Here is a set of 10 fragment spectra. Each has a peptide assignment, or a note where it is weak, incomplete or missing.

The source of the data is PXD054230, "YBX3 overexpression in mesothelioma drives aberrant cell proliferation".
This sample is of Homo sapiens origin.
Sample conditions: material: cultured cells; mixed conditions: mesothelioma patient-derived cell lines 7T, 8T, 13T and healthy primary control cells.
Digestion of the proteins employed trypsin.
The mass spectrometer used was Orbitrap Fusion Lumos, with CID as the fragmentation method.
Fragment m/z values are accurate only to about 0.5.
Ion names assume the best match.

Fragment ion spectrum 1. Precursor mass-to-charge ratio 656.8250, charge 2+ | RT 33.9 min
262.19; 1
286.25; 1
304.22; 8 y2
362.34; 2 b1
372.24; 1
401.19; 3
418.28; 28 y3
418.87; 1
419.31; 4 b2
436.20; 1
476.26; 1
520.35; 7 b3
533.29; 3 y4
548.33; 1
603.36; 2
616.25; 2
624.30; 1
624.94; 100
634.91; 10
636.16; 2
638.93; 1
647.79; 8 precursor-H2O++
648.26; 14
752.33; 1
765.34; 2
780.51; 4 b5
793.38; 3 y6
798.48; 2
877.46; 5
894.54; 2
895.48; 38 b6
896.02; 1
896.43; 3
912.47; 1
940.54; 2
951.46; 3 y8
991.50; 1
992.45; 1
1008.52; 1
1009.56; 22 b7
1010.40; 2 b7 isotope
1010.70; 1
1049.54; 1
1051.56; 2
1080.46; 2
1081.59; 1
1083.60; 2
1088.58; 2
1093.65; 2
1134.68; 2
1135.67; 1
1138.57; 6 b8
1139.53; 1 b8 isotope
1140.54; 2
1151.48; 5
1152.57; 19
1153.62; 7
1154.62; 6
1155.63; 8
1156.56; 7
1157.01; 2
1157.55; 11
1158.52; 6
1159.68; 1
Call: (tmtpro)-GGTPYN(deam)NER [0.95]

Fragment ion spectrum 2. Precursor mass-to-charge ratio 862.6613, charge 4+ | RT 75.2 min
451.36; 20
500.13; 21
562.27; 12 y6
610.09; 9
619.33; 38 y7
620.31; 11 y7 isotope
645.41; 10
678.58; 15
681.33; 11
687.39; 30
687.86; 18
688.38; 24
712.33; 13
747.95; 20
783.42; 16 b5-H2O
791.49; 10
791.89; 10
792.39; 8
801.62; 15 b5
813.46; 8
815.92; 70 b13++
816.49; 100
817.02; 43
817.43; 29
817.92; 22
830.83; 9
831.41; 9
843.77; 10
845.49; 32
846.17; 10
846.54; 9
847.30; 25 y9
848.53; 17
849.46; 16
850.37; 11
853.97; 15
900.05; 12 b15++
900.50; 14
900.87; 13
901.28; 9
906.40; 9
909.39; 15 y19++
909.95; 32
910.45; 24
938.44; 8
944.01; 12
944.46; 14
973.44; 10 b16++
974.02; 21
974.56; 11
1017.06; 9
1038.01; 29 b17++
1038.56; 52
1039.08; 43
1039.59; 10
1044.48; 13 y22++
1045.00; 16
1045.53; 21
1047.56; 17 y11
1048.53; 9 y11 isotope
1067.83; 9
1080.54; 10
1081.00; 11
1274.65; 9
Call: (tmtpro)-LQAALDDEEAGGRPAM(ox)EPGN(deam)GSLDLGGDSAGR [0.40]

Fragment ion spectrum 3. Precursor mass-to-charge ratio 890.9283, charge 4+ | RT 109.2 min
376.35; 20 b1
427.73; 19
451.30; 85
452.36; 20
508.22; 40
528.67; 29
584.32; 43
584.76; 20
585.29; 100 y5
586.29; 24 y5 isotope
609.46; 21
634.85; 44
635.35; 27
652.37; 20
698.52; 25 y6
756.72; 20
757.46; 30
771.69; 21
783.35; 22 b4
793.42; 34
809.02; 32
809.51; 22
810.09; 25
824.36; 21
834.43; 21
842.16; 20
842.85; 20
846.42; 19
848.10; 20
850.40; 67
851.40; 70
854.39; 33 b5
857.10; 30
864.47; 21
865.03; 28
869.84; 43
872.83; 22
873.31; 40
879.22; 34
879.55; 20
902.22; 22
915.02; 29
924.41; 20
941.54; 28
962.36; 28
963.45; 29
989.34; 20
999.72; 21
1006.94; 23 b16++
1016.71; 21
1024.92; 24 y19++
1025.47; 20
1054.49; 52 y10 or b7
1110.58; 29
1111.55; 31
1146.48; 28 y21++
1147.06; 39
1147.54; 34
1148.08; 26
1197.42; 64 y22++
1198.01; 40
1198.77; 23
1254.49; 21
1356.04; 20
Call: (tmtpro)-AFMEAAEITDEDNSIAAMYQAVGELPQANR isolated at M+1 [0.90]

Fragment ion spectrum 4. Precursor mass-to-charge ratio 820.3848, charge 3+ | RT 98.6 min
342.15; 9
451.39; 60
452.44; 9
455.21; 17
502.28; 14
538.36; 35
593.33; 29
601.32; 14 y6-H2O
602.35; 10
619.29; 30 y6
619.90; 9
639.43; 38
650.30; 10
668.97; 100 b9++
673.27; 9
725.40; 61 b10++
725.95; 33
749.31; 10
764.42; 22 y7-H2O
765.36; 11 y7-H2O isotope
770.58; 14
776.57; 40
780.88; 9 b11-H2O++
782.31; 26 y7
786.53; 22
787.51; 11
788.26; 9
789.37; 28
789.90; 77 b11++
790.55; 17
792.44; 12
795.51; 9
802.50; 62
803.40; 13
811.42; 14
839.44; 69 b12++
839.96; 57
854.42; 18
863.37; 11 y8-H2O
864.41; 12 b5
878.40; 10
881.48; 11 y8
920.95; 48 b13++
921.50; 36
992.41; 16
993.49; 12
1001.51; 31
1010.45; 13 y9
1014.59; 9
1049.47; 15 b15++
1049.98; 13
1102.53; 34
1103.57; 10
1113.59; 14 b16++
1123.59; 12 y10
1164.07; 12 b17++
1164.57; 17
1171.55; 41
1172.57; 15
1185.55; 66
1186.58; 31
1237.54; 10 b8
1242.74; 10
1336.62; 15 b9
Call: (tmtpro)-ELGMEEEDVIEVYQEQTGG [0.90]

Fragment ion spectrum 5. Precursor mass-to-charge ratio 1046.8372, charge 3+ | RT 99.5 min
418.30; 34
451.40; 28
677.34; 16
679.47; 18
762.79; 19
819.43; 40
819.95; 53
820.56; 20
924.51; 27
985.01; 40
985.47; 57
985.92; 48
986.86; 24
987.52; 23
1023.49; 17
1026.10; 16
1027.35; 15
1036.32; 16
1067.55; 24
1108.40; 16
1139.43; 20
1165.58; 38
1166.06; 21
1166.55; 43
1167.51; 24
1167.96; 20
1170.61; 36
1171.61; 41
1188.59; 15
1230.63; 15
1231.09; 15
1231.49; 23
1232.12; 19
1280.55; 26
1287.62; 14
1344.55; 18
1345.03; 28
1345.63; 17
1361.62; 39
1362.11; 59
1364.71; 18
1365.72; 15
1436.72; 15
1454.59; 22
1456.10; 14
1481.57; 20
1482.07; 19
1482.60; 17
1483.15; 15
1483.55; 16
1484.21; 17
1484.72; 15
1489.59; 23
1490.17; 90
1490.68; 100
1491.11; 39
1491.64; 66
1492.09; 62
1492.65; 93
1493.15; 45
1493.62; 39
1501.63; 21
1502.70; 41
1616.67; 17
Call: no peptide assigned

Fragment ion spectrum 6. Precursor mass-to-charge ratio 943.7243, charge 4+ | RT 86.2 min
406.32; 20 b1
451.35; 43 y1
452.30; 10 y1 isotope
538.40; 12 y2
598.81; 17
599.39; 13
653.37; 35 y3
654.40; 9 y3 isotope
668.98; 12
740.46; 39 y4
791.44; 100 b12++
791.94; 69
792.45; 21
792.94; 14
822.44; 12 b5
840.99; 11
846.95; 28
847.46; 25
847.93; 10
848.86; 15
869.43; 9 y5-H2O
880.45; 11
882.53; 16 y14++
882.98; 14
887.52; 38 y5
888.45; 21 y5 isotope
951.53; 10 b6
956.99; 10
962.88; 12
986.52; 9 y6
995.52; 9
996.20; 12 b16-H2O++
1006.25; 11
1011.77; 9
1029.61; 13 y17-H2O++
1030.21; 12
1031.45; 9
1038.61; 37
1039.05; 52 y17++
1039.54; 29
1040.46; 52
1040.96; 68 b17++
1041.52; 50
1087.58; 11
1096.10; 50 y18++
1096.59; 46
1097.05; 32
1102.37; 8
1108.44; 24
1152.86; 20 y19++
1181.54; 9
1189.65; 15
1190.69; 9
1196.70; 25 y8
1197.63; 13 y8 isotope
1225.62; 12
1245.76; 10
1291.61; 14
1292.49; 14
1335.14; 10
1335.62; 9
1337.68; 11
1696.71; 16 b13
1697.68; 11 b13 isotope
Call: (tmtpro)-TPSTMENDSSNLDPSQAPSLAQPLVFSN(deam)SK(tmtpro) [0.98]

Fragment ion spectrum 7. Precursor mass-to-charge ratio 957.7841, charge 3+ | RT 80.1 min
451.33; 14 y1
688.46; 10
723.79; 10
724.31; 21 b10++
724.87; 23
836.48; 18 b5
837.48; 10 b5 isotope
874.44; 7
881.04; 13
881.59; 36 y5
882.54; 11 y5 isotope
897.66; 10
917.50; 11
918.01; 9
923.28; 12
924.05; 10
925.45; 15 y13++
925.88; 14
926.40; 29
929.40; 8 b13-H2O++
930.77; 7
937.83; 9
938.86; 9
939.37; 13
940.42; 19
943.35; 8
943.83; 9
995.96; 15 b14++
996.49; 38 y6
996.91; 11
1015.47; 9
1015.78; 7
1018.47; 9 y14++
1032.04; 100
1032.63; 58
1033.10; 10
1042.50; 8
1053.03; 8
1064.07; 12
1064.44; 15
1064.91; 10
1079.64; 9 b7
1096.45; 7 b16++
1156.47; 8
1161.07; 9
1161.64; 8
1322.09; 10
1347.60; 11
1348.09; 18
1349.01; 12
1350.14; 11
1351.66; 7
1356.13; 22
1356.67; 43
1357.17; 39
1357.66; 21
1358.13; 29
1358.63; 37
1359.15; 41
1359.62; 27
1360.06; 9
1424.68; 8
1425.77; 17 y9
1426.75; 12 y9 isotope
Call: (tmtpro)-TATEEWGTEDWNEDLSETK(tmtpro) and a sodium ion in place of a proton (+21.982 Da), position not fixed by the fragments [0.40]

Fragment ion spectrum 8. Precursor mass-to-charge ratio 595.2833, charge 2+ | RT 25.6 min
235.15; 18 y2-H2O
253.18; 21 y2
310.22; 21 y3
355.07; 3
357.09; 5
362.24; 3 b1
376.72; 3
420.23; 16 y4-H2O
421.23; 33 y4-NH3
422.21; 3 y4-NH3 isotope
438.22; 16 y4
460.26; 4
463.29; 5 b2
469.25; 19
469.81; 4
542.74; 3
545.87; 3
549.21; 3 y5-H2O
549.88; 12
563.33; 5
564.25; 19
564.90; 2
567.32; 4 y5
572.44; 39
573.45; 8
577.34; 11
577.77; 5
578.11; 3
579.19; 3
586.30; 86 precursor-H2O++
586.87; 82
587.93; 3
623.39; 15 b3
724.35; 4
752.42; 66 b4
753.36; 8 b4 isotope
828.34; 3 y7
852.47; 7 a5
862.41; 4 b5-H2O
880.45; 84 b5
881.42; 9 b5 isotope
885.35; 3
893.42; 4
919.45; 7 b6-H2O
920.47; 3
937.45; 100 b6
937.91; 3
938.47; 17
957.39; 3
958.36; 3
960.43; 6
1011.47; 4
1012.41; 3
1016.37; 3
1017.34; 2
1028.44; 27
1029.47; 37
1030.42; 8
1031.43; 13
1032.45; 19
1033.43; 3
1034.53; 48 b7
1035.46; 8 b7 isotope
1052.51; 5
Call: (tmtpro)-GTC(cam)EQGPH [0.99]

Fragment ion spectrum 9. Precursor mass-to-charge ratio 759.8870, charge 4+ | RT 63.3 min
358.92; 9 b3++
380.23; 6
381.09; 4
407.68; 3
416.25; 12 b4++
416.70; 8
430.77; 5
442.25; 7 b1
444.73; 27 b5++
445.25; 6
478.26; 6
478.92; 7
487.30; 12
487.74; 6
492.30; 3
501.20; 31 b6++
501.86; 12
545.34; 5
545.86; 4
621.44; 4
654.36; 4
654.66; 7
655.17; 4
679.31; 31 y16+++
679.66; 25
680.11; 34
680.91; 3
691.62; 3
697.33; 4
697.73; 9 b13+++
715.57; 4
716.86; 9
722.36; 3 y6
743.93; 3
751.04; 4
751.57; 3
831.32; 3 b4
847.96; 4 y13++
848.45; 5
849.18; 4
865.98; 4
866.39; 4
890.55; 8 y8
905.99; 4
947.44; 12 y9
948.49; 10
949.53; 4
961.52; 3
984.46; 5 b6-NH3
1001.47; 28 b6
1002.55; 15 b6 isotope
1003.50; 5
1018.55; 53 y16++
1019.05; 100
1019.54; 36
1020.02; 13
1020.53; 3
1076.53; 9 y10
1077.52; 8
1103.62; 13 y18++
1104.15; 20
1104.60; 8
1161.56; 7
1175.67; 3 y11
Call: (tmtpro)-HC(cam)NN(deam)GIPEDSK(tmtpro)VEGPAFTDAIR [0.85]; alternatively (tmtpro)-HC(cam)N(deam)NGIPEDSK(tmtpro)VEGPAFTDAIR [0.15]

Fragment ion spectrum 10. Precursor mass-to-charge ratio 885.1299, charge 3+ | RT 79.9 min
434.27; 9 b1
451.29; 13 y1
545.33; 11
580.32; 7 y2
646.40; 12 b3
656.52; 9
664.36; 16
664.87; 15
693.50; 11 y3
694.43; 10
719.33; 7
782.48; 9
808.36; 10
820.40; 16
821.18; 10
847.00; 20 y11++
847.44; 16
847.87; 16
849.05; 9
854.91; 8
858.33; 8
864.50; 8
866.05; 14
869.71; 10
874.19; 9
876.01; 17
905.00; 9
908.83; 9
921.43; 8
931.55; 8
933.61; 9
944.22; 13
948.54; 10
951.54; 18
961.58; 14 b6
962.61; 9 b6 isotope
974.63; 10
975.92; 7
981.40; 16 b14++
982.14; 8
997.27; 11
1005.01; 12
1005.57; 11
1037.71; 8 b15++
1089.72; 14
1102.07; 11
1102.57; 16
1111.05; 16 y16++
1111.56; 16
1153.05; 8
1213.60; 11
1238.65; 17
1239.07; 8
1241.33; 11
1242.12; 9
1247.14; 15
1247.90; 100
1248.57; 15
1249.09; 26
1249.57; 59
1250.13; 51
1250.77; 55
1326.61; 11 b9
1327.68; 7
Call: (tmtpro)-EIVVTDYSDQNLQELEK(tmtpro) with a sodium ion in place of a proton (+21.982 Da) (unlocalised) [0.40]